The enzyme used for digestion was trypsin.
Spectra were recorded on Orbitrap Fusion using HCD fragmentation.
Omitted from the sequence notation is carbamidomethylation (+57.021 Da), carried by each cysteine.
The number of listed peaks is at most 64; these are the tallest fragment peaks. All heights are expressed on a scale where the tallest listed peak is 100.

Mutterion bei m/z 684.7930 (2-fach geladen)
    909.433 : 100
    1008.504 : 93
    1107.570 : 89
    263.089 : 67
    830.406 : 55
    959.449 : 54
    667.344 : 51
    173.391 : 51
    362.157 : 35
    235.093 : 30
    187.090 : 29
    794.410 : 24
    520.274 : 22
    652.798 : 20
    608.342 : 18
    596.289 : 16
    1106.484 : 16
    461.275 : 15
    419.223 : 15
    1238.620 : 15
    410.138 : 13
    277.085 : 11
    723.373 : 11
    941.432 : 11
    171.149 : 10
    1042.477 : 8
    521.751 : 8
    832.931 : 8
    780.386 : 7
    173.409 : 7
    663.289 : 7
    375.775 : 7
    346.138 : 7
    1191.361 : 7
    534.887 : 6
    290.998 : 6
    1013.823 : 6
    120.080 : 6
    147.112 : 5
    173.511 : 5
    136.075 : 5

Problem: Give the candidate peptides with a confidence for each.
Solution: DFM[+15.9949]EYFTSAGGK
Assignment confidence: secure, 99%

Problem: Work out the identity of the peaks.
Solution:
120.080: immonium F
136.075: immonium Y
147.112: y1
346.138: b3-CH4SO
410.138: b3
419.223: y5
520.274: y6
652.798: precursor-CH4SO(2+)
667.344: y7
830.406: y8
941.432: y9-H2O
959.449: y9
1106.484: y10

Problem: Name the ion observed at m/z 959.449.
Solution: m/z 959.449 represents y9, namely the last 9 residues (EYFTSAGGK), charge 1+.

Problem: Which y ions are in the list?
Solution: y1, y5, y6, y7, y8, y9 and y10.